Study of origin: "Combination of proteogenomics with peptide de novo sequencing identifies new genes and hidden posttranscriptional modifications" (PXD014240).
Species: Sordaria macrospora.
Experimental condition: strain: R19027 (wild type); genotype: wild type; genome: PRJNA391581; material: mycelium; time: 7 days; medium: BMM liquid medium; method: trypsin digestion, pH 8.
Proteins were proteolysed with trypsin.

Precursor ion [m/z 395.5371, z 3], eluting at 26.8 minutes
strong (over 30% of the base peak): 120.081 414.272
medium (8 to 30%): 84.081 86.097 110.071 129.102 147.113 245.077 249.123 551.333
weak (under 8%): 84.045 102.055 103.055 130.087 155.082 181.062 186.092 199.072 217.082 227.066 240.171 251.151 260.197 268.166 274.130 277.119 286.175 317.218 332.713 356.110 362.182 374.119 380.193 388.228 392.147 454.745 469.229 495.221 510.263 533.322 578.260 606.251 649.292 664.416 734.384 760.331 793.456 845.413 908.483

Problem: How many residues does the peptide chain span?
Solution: A total of 10 residues.

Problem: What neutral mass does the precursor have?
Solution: 1183.589 Da, i.e. (m/z − 1.00728) × 3.

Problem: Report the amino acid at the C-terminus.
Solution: Residue: lysine (K).

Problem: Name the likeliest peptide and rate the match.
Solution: FEDEIHPGLK
Conf.: 0.99
Not ruled out: nothing close

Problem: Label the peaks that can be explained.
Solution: 84.045: E-18 immonium | 84.081: K-17 immonium | 86.097: L/I immonium | 102.055: E immonium | 110.071: H immonium | 120.081: F immonium | 129.102: y1-18 | 130.087: y1-17 | 147.113: y1 | 155.082: internal PG | 217.082: internal ED-28 | 227.066: internal ED-18 | 245.077: internal ED | 249.123: a2 | 251.151: internal IH | 260.197: y2 | 268.166: internal PGL | 277.119: b2 | 317.218: y3 | 332.713: y6(2+) | 356.110: internal EDE-18 | 362.182: internal EIH-18 | 374.119: internal EDE | 380.193: internal EIH | 388.228: y7-18(2+) | 392.147: b3 | 414.272: y4 | 454.745: y8(2+) | 495.221: internal DEIH | 510.263: y9-18(2+) | 551.333: y5 | 664.416: y6 | 793.456: y7 | 908.483: y8

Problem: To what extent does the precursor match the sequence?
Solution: m/z calculated: 395.5364. Resulting error: +1.8 ppm.